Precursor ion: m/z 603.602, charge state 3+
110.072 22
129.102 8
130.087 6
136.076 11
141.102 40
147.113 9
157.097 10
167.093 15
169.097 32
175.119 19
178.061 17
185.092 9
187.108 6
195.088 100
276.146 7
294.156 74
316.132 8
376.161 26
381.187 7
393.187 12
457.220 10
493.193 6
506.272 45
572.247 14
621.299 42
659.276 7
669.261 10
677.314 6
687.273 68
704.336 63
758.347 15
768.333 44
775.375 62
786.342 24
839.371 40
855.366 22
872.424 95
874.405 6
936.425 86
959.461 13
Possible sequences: {"GHVYDDVSPAM[Oxidation]DLW[Dioxidation]R": 0.90}
Modifications: oxidation on M11 and dioxidation on W14 | Elemental formula: C78H113N21O27S | Calculated monoisotopic mass: 1807.7835 Da | Share of listed intensity explained: 95% | Bond coverage: 13 of 14 | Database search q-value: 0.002 | Precursor neutral mass: 1807.784 Da
Ion assignments: 195.088 b2, 872.424 y7-CH4SO, 936.425 y7, 294.156 b3, 687.273 b6, 704.336 y5-CH4SO, 775.375 y6-CH4SO, 506.272 y3, 768.333 y5, 621.299 y4, 141.102 PA-CO internal, 839.371 y6, 169.097 PA internal, 376.161 y2-NH3, 786.342 b7, 110.072 imm H, 855.366 b8-H2O, 175.119 y1, 167.093 a2, 758.347 a7, 572.247 b5, 959.461 y8-CH4SO, 393.187 y2, 136.076 imm Y, 157.097 SP-CO internal, 457.220 b4, 669.261 b6-H2O, 185.092 SP internal, 316.132 PAM[Oxidation] internal, 659.276 a6, 276.146 b3-H2O, 187.108 VS internal, 493.193 VYDD internal

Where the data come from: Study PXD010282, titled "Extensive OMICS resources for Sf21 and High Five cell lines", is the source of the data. Species listed for the study: Spodoptera frugiperda and Trichoplusia ni. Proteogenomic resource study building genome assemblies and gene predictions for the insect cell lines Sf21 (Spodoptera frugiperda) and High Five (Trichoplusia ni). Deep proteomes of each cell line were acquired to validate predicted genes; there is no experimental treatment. Experimental condition: strain: Sf21; material: cells; extract: tryptic peptides, high pH reversed-phase prefractionated; method: MaxQuant Andromeda peak list, HCD FTMS. Proteolysis: trypsin. Fragment peaks have been charge-reduced to 1+ wherever their charge could be determined.